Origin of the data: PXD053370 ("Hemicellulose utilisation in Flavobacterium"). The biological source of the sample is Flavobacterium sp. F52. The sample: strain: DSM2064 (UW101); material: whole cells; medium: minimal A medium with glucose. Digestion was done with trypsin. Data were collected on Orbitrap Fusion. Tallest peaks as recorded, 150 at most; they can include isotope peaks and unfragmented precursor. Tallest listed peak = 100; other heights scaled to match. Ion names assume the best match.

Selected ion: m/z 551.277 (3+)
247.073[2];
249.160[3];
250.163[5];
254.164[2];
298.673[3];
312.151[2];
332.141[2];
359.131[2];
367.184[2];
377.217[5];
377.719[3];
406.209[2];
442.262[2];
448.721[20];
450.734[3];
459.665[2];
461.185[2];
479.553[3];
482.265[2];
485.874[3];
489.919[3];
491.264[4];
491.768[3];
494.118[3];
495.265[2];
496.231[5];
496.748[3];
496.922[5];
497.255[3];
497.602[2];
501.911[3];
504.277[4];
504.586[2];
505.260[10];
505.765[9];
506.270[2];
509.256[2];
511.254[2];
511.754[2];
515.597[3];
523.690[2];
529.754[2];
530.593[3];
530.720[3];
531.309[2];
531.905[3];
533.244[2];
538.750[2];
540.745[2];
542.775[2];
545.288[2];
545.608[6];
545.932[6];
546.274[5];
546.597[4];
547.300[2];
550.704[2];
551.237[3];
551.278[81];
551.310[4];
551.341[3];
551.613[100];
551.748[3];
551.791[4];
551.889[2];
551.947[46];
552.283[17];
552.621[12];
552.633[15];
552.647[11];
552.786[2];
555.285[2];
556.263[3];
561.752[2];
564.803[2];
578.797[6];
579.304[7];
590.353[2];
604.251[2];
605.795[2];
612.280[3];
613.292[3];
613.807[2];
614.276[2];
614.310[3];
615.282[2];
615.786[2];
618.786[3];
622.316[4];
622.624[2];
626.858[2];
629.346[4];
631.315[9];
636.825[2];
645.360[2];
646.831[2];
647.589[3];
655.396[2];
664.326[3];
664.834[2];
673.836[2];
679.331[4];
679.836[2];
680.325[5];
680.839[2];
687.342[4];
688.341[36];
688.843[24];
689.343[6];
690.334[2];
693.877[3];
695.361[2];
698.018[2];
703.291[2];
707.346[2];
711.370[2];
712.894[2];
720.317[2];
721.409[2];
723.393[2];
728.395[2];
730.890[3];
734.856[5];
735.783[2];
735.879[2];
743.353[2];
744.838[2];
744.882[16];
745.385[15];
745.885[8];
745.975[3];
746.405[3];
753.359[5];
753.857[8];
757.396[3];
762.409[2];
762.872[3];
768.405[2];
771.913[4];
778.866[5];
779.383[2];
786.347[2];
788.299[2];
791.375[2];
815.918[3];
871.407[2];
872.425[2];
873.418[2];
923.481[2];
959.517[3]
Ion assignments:
551.61 → precursor^3+ M+1
551.28 → precursor^3+
688.34 → y11^2+
688.84 → y11^2+ M+1
448.72 → b7^2+
744.88 → y12^2+
745.39 → y12^2+ M+1
505.26 → b8^2+
631.32 → y10^2+
505.77 → b8^2+ M+1
745.89 → y12^2+ M+2
753.86 → b12^2+ M+1
579.30 → b9^2+ M+1
689.34 → y11^2+ M+2
545.61 → precursor-NH3^3+
578.80 → b9^2+
753.36 → b12^2+
496.23 → y4
496.92 → y12^3+
679.33 → y11-H2O^2+
622.32 → b10^2+
687.34 → b11-NH3^2+
614.31 → b10-NH3^2+ M+1
496.75 → b8-NH3^2+
249.16 → a2
497.26 → y12^3+ M+1
613.81 → b10-NH3^2+
735.88 → y12-H2O^2+
871.41 → y7
506.27 → b8^2+ M+2
744.84 → b12-NH3^2+
547.30 → b4
679.84 → y11-H2O^2+ M+1
Putative peptide: YLNRPHDLFSFDK (near certain)
Elemental formula: C77H110N20O21 | Monoisotopic mass: 1650.8154 Da | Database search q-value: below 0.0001 | Precursor neutral mass: 1650.809 Da